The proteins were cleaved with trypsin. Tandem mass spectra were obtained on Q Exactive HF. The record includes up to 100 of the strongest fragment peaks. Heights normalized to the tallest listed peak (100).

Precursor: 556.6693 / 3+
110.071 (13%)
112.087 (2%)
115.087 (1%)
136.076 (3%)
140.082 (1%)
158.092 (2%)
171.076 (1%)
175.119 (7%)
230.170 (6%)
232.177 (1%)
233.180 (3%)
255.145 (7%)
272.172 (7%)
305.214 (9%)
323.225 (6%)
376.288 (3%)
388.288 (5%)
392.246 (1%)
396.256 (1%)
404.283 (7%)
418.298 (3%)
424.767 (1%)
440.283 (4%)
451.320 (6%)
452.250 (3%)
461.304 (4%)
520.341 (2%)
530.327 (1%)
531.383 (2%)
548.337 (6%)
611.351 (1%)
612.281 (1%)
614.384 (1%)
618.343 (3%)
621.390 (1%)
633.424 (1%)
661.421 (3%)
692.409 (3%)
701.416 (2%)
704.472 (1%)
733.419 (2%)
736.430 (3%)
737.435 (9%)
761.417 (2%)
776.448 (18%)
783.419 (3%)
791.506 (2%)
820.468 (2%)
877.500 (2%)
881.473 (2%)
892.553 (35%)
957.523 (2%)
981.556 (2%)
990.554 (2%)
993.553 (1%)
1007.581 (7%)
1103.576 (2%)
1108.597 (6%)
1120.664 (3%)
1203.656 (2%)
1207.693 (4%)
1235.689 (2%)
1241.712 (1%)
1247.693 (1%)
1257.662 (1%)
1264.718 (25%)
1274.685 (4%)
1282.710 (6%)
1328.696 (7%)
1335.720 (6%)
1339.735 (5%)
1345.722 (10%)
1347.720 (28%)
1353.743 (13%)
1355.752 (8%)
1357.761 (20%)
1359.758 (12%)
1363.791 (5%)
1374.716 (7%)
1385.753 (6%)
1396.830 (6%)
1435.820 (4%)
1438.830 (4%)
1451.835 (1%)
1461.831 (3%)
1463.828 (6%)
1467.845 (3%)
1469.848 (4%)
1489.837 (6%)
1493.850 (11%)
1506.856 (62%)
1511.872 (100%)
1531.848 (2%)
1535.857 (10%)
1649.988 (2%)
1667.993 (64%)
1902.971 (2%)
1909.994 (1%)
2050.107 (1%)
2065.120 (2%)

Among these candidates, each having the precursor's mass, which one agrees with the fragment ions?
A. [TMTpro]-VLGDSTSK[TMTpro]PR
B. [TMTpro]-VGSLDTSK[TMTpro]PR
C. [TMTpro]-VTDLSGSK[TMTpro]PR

Option B, [TMTpro]-VGSLDTSK[TMTpro]PR.

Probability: 99%
Explained peaks:
precursor: 1667.993
y5: 892.553
y9: 1264.718
b5: 776.448
whole tag: 305.214
b1: 404.283
y6: 1007.581
y1: 175.119
y2-NH3: 255.145
y2: 272.172
b3: 548.337
b8: 1396.830
b2: 461.304
y8: 1207.693
b4: 661.421
y7: 1120.664
a1: 376.288
a3: 520.341
y4: 791.506
immonium R-NH3: 112.087
y1-NH3: 158.092
b6: 877.500
y6-NH3: 990.554
y9-NH3: 1247.693
b3-H2O: 530.327
TSK[TMTpro] internal: 621.390
y3: 704.472
a4: 633.424
y4^2: 396.256